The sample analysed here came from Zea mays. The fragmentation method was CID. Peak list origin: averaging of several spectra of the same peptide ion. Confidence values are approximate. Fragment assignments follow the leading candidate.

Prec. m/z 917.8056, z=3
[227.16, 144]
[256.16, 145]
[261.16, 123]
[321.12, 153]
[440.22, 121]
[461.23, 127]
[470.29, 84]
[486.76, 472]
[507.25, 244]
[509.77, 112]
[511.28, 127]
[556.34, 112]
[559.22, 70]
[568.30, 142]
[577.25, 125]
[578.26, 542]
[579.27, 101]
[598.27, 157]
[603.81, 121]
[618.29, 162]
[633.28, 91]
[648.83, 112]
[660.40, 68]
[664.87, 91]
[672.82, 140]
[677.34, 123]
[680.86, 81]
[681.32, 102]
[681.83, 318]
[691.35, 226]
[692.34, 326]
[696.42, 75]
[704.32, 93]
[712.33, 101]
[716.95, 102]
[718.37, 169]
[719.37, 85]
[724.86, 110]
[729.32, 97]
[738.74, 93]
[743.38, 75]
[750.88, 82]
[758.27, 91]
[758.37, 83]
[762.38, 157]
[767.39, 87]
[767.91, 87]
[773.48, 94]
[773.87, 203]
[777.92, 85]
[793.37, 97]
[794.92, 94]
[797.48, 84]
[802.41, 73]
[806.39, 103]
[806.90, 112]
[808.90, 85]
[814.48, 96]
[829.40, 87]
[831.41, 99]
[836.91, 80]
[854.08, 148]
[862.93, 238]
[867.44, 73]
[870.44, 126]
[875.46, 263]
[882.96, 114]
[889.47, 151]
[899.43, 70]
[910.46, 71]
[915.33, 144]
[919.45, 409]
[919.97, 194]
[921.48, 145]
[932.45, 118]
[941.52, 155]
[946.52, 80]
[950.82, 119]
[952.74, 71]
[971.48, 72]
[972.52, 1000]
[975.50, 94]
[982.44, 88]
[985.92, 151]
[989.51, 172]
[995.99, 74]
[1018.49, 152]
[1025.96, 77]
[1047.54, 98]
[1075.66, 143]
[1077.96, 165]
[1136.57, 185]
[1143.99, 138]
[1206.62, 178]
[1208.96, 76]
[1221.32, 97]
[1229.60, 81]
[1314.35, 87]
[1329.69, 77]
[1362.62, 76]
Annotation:
  972.52 y9
  578.26 y5
  486.76 y9++
  875.46 y8
  691.35 y6
  1206.62 y11
  989.51 b10
  718.37 b7
  762.38 y7
  256.16 internal LAA
  568.30 y10++
  461.23 b4
  870.44 b9-H2O
  603.81 y11++
  932.45 y17++
  579.27 y5 isotope
  719.37 b7 isotope
  808.90 y15-H2O++
  1229.60 b12-NH3
Interpretation: AEFLGSLGLTQEDLAAYPLALGC[Carbamidomethyl]SVR
ID confidence: strong, 90%
Alternative assignments: none close
Formula: C122H195N31O39S
Calculated monoisotopic mass: 2750.3949 Da
From protein: Transcription termination factor MTERF4, chloroplastic (MTERF4, B6TGN4)
Order not fixed by the main ion series: A1-L4, G5-L7, G8-L9, Q11-A15, G22-R26